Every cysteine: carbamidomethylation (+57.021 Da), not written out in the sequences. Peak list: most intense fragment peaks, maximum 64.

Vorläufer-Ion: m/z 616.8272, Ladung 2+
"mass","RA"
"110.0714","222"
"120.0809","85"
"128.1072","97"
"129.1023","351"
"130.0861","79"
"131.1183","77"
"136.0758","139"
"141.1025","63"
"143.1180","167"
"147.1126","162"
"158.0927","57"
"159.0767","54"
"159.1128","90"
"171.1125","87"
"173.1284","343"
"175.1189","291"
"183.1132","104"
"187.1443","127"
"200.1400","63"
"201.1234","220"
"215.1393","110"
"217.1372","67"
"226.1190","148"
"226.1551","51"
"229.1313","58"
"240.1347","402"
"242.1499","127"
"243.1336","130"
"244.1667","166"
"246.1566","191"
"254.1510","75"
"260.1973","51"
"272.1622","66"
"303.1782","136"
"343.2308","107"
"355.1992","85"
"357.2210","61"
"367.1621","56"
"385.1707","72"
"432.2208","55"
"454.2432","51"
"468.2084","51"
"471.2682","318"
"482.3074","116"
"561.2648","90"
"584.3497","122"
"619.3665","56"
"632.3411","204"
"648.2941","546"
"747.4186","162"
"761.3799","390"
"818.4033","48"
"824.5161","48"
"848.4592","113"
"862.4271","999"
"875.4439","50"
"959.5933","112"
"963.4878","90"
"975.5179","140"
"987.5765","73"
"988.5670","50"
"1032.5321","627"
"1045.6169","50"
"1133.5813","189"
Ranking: {"VTGITISEEQR": 0.99}
Mods: none
Molecular formula: C51H89N15O20
Monoisotopic mass: 1231.6408 Da
Error: -0.8 ppm
Share of listed intensity explained: 54%
Bond coverage: 10 of 10
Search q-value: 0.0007
Precursor neutral mass: 1231.640 Da
Residues the ladder does not order: none
Assigned peaks: 143.1180: GI-CO internal | 158.0927: y(1)-NH3 | 159.0767: TG internal | 171.1125: GI internal | 173.1284: a(2) | 175.1189: y(1) | 183.1132: b(2)-H2O | 187.1443: IT-CO internal | 201.1234: b(2) | 215.1393: IT internal | 240.1347: b(3)-H2O | 254.1510: TGI-H2O internal | 272.1622: TGI internal | 303.1782: y(2) | 432.2208: y(3) | 561.2648: y(4) | 648.2941: y(5) | 761.3799: y(6) | 862.4271: y(7) | 975.5179: y(8) | 1032.5321: y(9) | 1133.5813: y(10)

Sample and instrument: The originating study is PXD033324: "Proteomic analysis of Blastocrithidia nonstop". Proteomic analysis of the trypanosomatid Blastocrithidia nonstop (strain p57), which uses an unusual genetic code, was carried out to confirm that in-frame stop codons are translated. there are no comparison groups. Recorded for this sample: organism: Blastocrithidia nonstop; strain: p57; material: cells; extract: tryptic peptides (FASP). Digestion of the proteins employed trypsin. Spectra from LTQ Orbitrap Elite, fragmentation method HCD.